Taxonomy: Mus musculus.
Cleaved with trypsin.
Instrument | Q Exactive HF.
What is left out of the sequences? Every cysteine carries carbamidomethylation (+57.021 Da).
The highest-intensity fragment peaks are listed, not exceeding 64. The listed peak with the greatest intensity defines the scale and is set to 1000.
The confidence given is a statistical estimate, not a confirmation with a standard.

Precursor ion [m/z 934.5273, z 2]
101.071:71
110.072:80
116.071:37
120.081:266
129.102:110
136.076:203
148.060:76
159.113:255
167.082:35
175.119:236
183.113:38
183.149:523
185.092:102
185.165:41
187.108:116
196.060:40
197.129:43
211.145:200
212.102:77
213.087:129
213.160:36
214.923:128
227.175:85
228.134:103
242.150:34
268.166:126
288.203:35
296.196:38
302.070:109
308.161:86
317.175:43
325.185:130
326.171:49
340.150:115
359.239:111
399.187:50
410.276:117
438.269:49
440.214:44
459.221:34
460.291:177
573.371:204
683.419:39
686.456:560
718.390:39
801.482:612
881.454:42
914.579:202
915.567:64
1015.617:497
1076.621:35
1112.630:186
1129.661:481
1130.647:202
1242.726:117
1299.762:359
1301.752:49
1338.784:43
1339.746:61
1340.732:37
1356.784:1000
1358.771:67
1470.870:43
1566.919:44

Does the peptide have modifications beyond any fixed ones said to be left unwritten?
No modification to report.

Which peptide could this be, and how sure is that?
SVDPLGGLNTIDILTAIR, probability 0.99

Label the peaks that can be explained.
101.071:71 [?]
110.072:80 [?]
116.071:37 [?]
120.081:266 [?]
129.102:110 [?]
136.076:203 [?]
148.060:76 [?]
159.113:255 [a2]
167.082:35 [?]
175.119:236 [y1]
183.113:38 [?]
183.149:523 [internal-PL-CO]
185.092:102 [internal-DP-CO]
185.165:41 [?]
187.108:116 [b2]
196.060:40 [?]
197.129:43 [?]
211.145:200 [internal-PL]
212.102:77 [?]
213.087:129 [internal-DP]
213.160:36 [?]
214.923:128 [?]
227.175:85 [internal-IL]
228.134:103 [internal-LN]
242.150:34 [?]
268.166:126 [internal-PLG]
288.203:35 [y2]
296.196:38 [?]
302.070:109 [?]
308.161:86 [?]
317.175:43 [?]
325.185:130 [internal-PLGG]
326.171:49 [internal-DPL]
340.150:115 [?]
359.239:111 [y3]
399.187:50 [b4]
410.276:117 [?]
438.269:49 [internal-PLGGL]
440.214:44 [?]
459.221:34 [?]
460.291:177 [y4]
573.371:204 [y5]
683.419:39 [?]
686.456:560 [y6]
718.390:39 [?]
801.482:612 [y7]
881.454:42 [?]
914.579:202 [?]
915.567:64 [?]
1015.617:497 [y9]
1076.621:35 [?]
1112.630:186 [y10-NH3]
1129.661:481 [y10]
1130.647:202 [?]
1242.726:117 [?]
1299.762:359 [y12]
1301.752:49 [?]
1338.784:43 [y13-H2O]
1339.746:61 [y13-NH3]
1340.732:37 [?]
1356.784:1000 [y13]
1358.771:67 [?]
1470.870:43 [?]
1566.919:44 [y15]

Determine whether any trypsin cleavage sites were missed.
Missed cleavages: none.

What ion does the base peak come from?
The peak at m/z 1356.784 belongs to y13, i.e. the last 13 residues (GGLNTIDILTAIR), charge 1+.

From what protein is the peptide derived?
Dynamin-1-like protein (Dnm1l, Q8K1M6), residues 380 to 397.

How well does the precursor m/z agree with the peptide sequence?
Against the calculated m/z of 934.5280, the error is -0.8 ppm.